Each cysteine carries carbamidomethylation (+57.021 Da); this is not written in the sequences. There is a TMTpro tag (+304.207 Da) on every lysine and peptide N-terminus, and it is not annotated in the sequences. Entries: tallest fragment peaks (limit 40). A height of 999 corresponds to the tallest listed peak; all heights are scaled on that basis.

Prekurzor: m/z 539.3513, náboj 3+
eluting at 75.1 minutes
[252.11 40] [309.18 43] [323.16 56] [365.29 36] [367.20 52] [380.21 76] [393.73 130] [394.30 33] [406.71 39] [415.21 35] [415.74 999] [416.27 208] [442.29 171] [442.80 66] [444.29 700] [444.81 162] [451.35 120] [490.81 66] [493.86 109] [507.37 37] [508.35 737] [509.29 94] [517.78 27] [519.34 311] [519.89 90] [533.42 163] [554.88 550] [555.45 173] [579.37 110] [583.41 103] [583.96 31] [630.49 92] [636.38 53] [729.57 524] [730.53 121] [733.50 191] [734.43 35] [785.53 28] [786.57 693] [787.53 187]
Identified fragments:
451.35  y1 +K
508.35  y2 +G
579.37  y3 +A
636.38  y4 +G
733.50  y5 +P
367.20  y5++
415.74  y6++ +P
444.29  y7++ +G
493.86  y8++ +V
630.49  b3 +IVL
729.57  b4 +V
786.57  b5 +G
393.73  b5++
442.29  b6++ +P
490.81  b7++ +P
519.34  b8++ +G
554.88  b9++ +A
583.41  b10++ +G
533.42  prec-H2O+++
509.29  y2 13C
730.53  b4 13C
734.43  y5 13C
787.53  b5 13C
Assignment: IVLVGPPGAGK 0.99
Mods: only the fixed ones | Molecular formula: C63[13C]14H132N14[15N]4O18 | Calculated mass: 1615.0318 Da | Error: +0.2 ppm | Backbone bonds with an ion: 8 of 10 | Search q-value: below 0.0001 | From protein: Adenylate kinase (adk, A0ABY3WJ06) | Protein positions: 3-13 | Measured neutral mass: 1615.032 Da | Order taken from the database: I1-L3

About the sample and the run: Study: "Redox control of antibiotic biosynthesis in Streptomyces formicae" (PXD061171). The sample was sourced from Streptomyces formicae. Experimental condition: material: whole-cell biomass; medium: SFM agar; time: 5 days growth. Digestion enzyme: trypsin. Fragmentation: CID; instrument: Orbitrap Eclipse. Fragment tolerance: 0.5 m/z.